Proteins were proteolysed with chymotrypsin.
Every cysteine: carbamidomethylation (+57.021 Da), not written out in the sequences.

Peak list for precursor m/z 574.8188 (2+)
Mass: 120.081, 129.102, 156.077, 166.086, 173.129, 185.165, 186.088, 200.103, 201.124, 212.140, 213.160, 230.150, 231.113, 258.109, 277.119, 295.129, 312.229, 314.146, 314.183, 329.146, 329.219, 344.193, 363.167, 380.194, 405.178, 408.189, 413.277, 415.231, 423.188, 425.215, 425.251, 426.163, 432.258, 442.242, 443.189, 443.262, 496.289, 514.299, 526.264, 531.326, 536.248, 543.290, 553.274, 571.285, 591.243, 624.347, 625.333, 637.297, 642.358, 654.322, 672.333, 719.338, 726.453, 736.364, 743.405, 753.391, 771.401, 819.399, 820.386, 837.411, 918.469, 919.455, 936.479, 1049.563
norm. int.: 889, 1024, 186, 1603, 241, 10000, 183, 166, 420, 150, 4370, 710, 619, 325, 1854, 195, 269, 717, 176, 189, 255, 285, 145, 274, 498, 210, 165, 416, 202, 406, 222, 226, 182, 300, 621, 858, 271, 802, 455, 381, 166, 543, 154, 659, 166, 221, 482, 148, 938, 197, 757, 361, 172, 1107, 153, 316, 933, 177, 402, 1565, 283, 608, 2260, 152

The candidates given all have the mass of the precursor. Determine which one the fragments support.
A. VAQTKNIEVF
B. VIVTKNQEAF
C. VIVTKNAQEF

Option C: VIVTKNAQEF. Matched b and y ions by option: 3 for A, 8 for B and 11 for C.

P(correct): 99%
Peak annotations:
| m/z | ion |
|---|---|
| 120.081 | Imm-F |
| 166.086 | y1 |
| 173.129 | internal VT-CO |
| 185.165 | a2 |
| 186.088 | internal NA |
| 200.103 | internal AQ |
| 201.124 | internal VT |
| 212.140 | internal TK-H2O |
| 213.160 | b2 |
| 230.150 | internal TK |
| 258.109 | internal QE |
| 277.119 | y2-H2O |
| 295.129 | y2 |
| 312.229 | b3 |
| 314.146 | internal NAQ |
| 314.183 | internal KNA |
| 329.146 | internal AQE |
| 329.219 | internal VTK |
| 344.193 | internal TKN |
| 405.178 | y3-H2O |
| 413.277 | b4 |
| 415.231 | internal TKNA |
| 423.188 | y3 |
| 442.242 | internal KNAQ |
| 443.189 | internal NAQE |
| 443.262 | internal VTKN |
| 591.243 | y5-NH3 |
| 719.338 | y6-NH3 |
| 726.453 | b7 |
| 736.364 | y6 |
| 819.399 | y7-H2O |
| 820.386 | y7-NH3 |
| 837.411 | y7 |
| 918.469 | y8-H2O |
| 919.455 | y8-NH3 |
| 936.479 | y8 |
| 1049.563 | y9 |